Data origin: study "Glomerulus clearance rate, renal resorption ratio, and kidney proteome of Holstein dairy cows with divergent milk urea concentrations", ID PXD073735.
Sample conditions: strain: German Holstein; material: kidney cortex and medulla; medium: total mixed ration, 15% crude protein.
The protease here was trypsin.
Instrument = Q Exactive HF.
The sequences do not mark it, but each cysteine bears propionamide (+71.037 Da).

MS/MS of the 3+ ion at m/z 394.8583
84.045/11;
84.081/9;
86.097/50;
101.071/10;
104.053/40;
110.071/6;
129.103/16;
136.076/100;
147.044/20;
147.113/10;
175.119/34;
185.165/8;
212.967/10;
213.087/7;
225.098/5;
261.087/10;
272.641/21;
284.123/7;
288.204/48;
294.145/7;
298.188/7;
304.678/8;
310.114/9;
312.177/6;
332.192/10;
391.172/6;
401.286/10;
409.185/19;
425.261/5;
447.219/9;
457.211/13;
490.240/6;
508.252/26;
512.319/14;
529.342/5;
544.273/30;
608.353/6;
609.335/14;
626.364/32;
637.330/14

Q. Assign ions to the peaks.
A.
ion	m/z
y1 +K	147.113
y3 +AN	332.192
y4 +D	447.219
y5 +P	544.273
y5²⁺	272.641
b3 +N(deam)HG	310.114
b4 +V	409.185
b5 +V	508.252
y1-H2O	129.103
b4-H2O	391.172
b5-H2O	490.240
a2	225.098
internal PDA	284.123
imm(K-NH3)	84.081
imm(M)	104.053
imm(H)	110.071

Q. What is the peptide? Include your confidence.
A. N(deam)HGVVMPDANK (very high)